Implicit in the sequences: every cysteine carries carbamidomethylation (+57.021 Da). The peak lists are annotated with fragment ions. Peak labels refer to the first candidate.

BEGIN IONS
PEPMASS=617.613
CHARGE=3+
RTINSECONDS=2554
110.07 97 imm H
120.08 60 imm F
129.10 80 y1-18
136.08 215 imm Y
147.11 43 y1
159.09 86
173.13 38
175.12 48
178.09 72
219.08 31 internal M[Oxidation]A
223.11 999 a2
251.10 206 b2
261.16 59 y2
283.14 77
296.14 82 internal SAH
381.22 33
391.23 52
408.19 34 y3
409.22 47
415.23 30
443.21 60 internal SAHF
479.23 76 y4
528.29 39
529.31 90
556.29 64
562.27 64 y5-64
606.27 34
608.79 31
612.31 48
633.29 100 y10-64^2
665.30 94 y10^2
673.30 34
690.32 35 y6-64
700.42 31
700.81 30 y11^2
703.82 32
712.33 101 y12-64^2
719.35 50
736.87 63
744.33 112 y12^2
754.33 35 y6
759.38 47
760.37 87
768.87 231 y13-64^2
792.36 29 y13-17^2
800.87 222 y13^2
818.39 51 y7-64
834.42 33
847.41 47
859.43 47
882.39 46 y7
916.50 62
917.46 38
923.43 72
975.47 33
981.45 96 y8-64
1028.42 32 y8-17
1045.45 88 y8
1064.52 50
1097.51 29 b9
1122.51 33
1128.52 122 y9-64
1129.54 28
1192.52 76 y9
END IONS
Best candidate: SYLSAHFYQQM[Oxidation]AM[Oxidation]NK
Match probability: 0.99
Modifications: oxidation on M11 and oxidation on M13 | Matched intensity: 70% | Bonds covered: 12 of 14 | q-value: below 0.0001 | Source protein: Eukaryotic translation initiation factor 3 subunit L (TGME49_273460, A0A125YVE4) | Order not shown by the fragments: S1-Y2, Q10-M11

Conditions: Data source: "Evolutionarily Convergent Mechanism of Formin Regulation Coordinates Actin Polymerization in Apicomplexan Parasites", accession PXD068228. Sample from Toxoplasma gondii ME49. Recorded for this sample: strain: ME49; extract: in-gel tryptic digest. Digestion of the proteins employed trypsin. The mass spectrometer was Orbitrap Eclipse.